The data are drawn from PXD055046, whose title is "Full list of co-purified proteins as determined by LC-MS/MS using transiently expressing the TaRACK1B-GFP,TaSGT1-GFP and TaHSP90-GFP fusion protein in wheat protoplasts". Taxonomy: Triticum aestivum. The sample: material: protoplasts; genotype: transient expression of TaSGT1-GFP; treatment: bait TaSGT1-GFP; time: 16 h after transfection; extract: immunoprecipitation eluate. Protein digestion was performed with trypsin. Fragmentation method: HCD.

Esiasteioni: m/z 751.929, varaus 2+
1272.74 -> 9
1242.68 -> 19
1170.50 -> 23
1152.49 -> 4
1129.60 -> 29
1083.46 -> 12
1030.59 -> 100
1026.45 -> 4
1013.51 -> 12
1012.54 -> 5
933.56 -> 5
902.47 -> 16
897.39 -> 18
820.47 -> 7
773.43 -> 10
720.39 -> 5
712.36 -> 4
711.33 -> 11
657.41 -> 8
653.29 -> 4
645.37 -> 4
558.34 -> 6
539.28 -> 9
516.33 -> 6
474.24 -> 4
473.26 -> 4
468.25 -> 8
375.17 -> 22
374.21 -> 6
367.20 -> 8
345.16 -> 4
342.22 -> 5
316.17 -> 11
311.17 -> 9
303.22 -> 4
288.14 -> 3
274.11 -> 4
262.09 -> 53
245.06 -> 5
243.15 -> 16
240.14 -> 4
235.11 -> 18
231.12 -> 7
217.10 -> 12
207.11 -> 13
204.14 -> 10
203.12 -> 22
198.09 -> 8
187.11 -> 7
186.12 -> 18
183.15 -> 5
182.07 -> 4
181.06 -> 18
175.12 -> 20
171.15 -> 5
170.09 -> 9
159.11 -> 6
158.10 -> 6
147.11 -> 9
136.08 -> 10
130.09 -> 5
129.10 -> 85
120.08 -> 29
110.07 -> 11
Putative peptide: MVGGKPLYVALAQR
Match confidence: 0.99
Alternatives: none in contention
Elemental formula: C68H115N19O17S
Calculated monoisotopic mass: 1501.8439 Da
Share of listed intensity explained: 28%
Backbone bonds with an ion: 10 of 13
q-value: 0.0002
Measured neutral mass: 1501.843 Da
Fragment assignments: y9 1030.59, a2 203.12, y1 175.12, GGK internal 243.15, Imm-Y 136.08, y12 1272.74, y6 657.41, b2 231.12, y7 820.47, y5 558.34, y3 374.21, VGGK internal 342.22, y8 933.56, b4 345.16, b5 473.26, b3 288.14
Probable second peptide in the scan: FSVSGEGEGDATYGK [z=2] - y1 147.11, y2 204.14, b2 235.11, y3 367.20, y4 468.25, y5 539.28, y7 711.33, y9 897.39, y11 1083.46, y12 1170.50